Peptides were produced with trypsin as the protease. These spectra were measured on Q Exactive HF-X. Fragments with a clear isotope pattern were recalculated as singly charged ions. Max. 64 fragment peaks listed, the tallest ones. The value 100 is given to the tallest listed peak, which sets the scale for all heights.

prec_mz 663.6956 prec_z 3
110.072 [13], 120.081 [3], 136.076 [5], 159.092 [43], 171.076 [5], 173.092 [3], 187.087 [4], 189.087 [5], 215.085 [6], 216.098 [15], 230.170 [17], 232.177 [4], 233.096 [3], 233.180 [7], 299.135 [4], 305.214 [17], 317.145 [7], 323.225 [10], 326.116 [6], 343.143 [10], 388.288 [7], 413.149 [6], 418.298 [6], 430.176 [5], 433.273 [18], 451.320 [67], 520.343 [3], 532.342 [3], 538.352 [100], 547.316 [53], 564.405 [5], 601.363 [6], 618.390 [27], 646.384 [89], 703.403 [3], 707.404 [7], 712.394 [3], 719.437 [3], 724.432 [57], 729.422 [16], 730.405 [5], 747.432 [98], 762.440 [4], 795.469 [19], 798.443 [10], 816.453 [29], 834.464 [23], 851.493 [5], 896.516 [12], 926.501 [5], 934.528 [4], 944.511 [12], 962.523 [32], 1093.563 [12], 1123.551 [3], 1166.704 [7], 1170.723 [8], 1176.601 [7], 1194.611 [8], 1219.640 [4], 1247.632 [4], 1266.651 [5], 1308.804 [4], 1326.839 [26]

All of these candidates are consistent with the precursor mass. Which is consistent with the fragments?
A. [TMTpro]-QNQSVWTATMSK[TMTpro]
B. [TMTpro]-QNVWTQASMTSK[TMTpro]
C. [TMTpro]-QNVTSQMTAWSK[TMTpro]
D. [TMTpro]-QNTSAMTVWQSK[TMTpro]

Which one? C, [TMTpro]-QNVTSQMTAWSK[TMTpro].

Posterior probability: 0.99
Peaks accounted for: immonium W at 159.09; int TS-H2O at 171.08; int TA at 173.09; int TS at 189.09; int MT-H2O at 215.09; int SQ at 216.10; int MT at 233.10; int TSQ-H2O at 299.14; cleaved tag at 305.21; int TSQ at 317.15; b1 at 433.27; y1 at 451.32; y2-H2O at 520.34; y2 at 538.35; b2 at 547.32; a3 at 618.39; b3 at 646.38; y3-NH3 at 707.40; a4 at 719.44; y3 at 724.43; b4-H2O at 729.42; b4-NH3 at 730.41; b4 at 747.43; y4 at 795.47; b5-H2O at 816.45; b5 at 834.46; y5 at 896.52; a6 at 934.53; b6-H2O at 944.51; b6 at 962.52; b7 at 1093.56; b8-H2O at 1176.60; b8 at 1194.61; b9-H2O at 1247.63